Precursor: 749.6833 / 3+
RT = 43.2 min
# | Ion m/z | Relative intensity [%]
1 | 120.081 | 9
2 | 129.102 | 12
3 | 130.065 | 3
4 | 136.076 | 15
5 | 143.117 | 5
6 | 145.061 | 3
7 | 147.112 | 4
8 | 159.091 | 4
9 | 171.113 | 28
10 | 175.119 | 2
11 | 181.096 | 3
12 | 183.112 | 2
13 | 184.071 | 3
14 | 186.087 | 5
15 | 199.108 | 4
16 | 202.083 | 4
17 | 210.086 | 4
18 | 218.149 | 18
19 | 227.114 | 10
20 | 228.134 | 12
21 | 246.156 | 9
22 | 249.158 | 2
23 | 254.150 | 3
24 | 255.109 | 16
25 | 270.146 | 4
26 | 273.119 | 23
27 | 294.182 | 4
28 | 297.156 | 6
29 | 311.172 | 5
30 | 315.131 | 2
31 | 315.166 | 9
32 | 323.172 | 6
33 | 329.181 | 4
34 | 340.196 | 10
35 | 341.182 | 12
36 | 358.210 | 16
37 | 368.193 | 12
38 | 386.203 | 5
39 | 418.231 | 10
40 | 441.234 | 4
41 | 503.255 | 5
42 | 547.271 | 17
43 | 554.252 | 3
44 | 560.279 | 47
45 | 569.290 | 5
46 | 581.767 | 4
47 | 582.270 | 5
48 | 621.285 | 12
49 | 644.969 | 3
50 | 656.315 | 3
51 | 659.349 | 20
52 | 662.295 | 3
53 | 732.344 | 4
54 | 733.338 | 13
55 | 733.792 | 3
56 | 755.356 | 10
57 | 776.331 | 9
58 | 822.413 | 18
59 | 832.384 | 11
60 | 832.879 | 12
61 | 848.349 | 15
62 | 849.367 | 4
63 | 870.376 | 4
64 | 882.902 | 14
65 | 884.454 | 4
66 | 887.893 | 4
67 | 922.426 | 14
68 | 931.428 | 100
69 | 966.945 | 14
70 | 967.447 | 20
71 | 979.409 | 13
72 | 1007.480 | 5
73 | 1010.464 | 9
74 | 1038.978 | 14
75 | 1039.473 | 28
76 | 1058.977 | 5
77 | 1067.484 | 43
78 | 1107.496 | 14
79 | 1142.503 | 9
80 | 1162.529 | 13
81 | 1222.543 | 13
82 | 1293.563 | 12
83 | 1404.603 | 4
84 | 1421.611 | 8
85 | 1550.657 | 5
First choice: LGGSAPTLEQADKMDADEAEAK 0.99
Chemical formula: C92H151N25O38S | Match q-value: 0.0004 | Neutral mass: 2246.028 Da | Stretches of unproven order: A11-D12, M14-D15, A19-E20
Fragment ions:
  129.102 y1-H2O+
  143.117 a2+
  145.061 internal GS
  147.112 y1+
  171.113 b2+
  181.096 internal PT-H2O
  184.071 internal GGS-H2O
  199.108 internal PT
  202.083 internal GGS
  218.149 y2+
  228.134 b3+
  270.146 internal APT
  273.119 internal GGSA
  297.156 b4-H2O+
  315.131 internal QAD
  315.166 b4+
  329.181 y3-H2O+
  358.210 a5+
  368.193 b5-H2O+
  386.203 b5+
  418.231 y4+
  441.234 internal PTLE
  547.271 y5+
  554.252 y10++
  569.290 internal PTLEQ
  662.295 y6+
  733.338 y7+
  832.384 y15++
  832.879 y15++ isotope
  882.902 y16++
  922.426 y17-H2O++
  931.428 y17++
  966.945 y18++
  967.447 y18++ isotope
  979.409 y9+
  1010.464 y19++
  1038.978 y20++
  1039.473 y20++ isotope
  1058.977 y21-NH3++
  1067.484 y21++
  1107.496 y10+
  1293.563 y12+
  1404.603 y13-NH3+
  1421.611 y13+
  1550.657 y14+

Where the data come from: Proteins were subjected to digestion with trypsin. Mass spectrometer: Q Exactive. Fragmentation method: HCD.